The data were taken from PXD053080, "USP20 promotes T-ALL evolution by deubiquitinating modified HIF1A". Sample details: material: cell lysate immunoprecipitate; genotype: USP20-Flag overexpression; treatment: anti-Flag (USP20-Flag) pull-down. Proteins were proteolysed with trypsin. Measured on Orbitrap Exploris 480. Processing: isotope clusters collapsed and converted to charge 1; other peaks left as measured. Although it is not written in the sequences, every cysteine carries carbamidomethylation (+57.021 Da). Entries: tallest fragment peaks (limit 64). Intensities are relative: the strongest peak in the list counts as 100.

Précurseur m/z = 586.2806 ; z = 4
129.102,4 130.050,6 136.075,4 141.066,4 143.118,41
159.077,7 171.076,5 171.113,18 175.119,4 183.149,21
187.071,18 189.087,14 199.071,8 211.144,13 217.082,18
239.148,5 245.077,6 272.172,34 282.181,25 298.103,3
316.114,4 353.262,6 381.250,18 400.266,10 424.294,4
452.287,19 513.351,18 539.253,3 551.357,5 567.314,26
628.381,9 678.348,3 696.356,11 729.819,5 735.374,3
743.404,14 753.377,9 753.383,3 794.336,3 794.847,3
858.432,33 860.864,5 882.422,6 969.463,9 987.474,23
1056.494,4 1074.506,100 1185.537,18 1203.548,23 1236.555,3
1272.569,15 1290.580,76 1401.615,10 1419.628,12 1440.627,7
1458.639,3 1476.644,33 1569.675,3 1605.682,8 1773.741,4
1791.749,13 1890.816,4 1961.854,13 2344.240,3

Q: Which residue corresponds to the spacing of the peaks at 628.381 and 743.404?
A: Delta = 115.023; match: aspartate (D) (residue mass 115.027).

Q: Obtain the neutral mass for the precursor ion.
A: Subtract 1.00728 from the m/z and multiply the result by 4: 2341.093 Da.

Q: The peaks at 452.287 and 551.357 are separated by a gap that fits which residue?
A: Measured gap 99.070 versus residue mass 99.068: a match to valine (V).

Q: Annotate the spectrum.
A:
y9 1074.506
y11 1290.580
a2 143.118
y2 272.172
y7 858.432
y13 1476.644
int PIAVAD 567.314
int PIA 282.181
y10 1203.548
y8 987.474
int PI-CO 183.149
b5 452.287
int ES 217.082
y4 513.351
b4 381.250
b2 171.113
y10-H2O 1185.537
int AD 187.071
y11-H2O 1272.569
y6 743.404
int ES-CO 189.087
int PI 211.144
y16 1791.749
y18 1961.854
y12 1419.628
y3 400.266
y12-H2O 1401.615
y8-H2O 969.463
y5 628.381
int ES-H2O 199.071
y14 1605.682
int AD-CO 159.077
int DE 245.077
y13-H2O++ 729.819
b6 551.357
y15++ 860.864
y9-H2O 1056.494
int ADE 316.114
y16-H2O 1773.741
a5 424.294
y17 1890.816
y1 175.119
y14-H2O++ 794.336
int ADE-H2O 298.103
y13-H2O 1458.639

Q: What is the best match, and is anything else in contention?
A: AVPIAVADEGESESEDDDLKPR
Assignment confidence: 0.99

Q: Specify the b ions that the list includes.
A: b2, b4, b5 and b6.

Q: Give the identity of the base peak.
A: The ion at m/z 1074.506 is y9, corresponding to the last 9 residues (SEDDDLKPR), charge 1+.

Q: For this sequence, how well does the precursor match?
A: +0.5 ppm, based on a calculated m/z of 586.2803.